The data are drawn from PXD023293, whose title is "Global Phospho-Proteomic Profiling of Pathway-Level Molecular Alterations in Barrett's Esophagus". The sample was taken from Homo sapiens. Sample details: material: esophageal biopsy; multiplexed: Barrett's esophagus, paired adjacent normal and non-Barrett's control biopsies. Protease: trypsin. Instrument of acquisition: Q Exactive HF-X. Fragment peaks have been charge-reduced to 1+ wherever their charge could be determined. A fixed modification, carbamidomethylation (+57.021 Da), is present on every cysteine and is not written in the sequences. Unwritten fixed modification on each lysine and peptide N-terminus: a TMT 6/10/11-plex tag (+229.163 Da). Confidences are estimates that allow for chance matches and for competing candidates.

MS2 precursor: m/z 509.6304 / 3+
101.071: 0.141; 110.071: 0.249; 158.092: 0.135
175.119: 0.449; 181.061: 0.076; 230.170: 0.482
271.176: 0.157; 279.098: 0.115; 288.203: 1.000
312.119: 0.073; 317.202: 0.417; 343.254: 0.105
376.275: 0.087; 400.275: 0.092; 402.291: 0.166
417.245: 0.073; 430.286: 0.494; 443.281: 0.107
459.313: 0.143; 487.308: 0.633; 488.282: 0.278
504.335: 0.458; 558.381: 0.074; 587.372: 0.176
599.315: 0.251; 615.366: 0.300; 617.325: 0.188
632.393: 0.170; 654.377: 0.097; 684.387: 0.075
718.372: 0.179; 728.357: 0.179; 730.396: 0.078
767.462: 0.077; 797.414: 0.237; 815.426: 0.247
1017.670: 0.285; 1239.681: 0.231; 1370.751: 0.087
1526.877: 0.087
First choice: KIYCTDLR (prob. 0.90)
Molecular formula: C62[13C]8H117N15[15N]2O18S
Monoisotopic mass: 1525.8692 Da
Error: +0.1 ppm
Intensity explained: 28%
Backbone bonds with an ion: 2 of 7
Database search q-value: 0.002
Organism: Homo sapiens
Residues whose order the peaks leave open: K1-D6
Peak labels: 288.203: y2; 230.170: tag ion; 175.119: y1; 1239.681: b6; 271.176: y2-NH3; 158.092: y1-NH3; 1526.877: p